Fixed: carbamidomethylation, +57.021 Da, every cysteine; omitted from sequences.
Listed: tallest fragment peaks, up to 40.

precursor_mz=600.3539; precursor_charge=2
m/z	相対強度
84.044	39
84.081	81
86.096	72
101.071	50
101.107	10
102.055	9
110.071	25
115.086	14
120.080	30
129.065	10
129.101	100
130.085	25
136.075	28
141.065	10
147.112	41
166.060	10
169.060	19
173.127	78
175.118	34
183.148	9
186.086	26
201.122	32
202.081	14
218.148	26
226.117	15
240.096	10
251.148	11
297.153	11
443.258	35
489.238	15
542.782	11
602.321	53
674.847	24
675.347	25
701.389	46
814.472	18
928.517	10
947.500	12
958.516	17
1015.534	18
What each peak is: 147.112 -> y1 +K, 218.148 -> y2 +A, 958.516 -> y8, 129.101 -> y1-H2O, 130.085 -> y1-NH3, 201.122 -> y2-NH3, 101.107 -> a1, 84.044 -> imm E-H2O, 84.081 -> imm K-NH3, 86.096 -> imm L/I, 101.071 -> imm Q, 102.055 -> imm E
Peptide matches: {"KIEQELQIAK": "90%"}
Mods: none | Monoisotopic mass: 1198.6921 Da | Matched intensity: 45% | Bonds covered: 3 of 9 | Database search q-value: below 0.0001 | Protein: Charged multivesicular body protein 4Bb (LOC115585719, A0A671VWL8) | Protein positions: 44-53 | Species: Sparus aurata | Measured neutral mass: 1198.693 Da

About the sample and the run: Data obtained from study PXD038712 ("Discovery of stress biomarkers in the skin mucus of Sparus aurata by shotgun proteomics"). The sample analysed here came from Sparus aurata. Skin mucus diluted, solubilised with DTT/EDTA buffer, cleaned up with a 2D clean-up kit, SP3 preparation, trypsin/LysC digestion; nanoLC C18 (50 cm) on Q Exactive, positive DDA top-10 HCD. Conditions of this sample: material: skin mucus; treatment: hypoxia. Proteins were proteolysed with trypsin. Note that the instrument was Q Exactive.